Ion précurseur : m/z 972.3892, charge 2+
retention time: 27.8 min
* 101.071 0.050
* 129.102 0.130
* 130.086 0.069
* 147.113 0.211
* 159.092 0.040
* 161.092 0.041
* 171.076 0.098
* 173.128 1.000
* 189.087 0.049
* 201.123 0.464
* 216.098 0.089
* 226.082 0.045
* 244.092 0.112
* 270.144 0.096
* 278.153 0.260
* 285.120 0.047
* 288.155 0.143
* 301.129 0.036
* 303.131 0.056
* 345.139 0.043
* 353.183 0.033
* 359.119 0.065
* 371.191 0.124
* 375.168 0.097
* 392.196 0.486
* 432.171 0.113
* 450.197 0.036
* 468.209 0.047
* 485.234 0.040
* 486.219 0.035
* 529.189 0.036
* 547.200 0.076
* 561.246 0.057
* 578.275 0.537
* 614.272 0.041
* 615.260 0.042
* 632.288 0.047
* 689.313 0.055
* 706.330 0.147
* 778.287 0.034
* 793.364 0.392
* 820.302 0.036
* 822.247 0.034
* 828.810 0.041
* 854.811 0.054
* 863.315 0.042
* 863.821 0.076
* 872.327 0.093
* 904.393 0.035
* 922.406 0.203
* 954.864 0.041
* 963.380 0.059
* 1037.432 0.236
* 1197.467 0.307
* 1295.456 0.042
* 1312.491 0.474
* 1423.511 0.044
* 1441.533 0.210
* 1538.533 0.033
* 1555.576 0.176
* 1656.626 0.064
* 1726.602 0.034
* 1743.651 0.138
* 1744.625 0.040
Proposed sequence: TVSTNEDC(+57.02)DESQWNMK
Chance of being right: 0.99
Molecular formula: C77H118N22O33S2 | Calculated mass: 1942.7673 Da | Share of listed intensity explained: 94% | Bond coverage: 14 of 15 | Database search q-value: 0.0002 | From protein: Putative transmembrane protein (BN1205_095330, B6K8J1) | Protein positions: 3454-3469 | Species: Toxoplasma gondii | Observed mass: 1942.764 Da | Order not fixed by the main ion series: T1-V2
Ions assigned:
- 173.128: a2
- 578.275: y4
- 392.196: y3
- 1312.491: y10
- 201.123: b2
- 793.364: y6
- 1197.467: y9
- 278.153: y2
- 1037.432: y8
- 147.113: y1
- 1441.533: y11
- 922.406: y7
- 1555.576: y12
- 706.330: y5
- 288.155: b3
- 1743.651: y14
- 129.102: y1-H2O
- 371.191: b4-H2O
- 432.171: int WNM
- 244.092: int NE
- 171.076: int ST-H2O
- 375.168: y3-NH3
- 270.144: b3-H2O
- 872.327: y14^2
- 216.098: int TN
- 863.821: y14-NH3^2
- 130.086: y1-NH3
- 359.119: int NED
- 1656.626: y13
- 963.380: precursor-H2O^2
- 561.246: y4-NH3
- 303.131: int STN
- 689.313: y5-NH3
- 101.071: immonium Q
- 189.087: int ST
- 632.288: b6
- 285.120: int STN-H2O
- 226.082: int NE-H2O
- 1423.511: y11-H2O
- 345.139: int TNE
- 615.260: b6-NH3
- 1295.456: y10-NH3
- 161.092: int ST-CO
- 614.272: b6-H2O
- 828.810: y13^2
- 485.234: b5-H2O
- 159.092: immonium W
- 301.129: int WN
- 820.302: y13-NH3^2
- 486.219: b5-NH3
- 904.393: y7-H2O
- 778.287: y12^2

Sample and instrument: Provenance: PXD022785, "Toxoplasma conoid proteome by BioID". Origin (species): Toxoplasma gondii RH. Experimental condition: strain: RH Δku80 TATi; material: tachyzoites; treatment: biotin; dose: 150 µM; time: 24 h; medium: ED1 medium in human foreskin fibroblasts; extract: streptavidin pulldown. The peptides result from digestion with trypsin. The measurements were made on Q Exactive.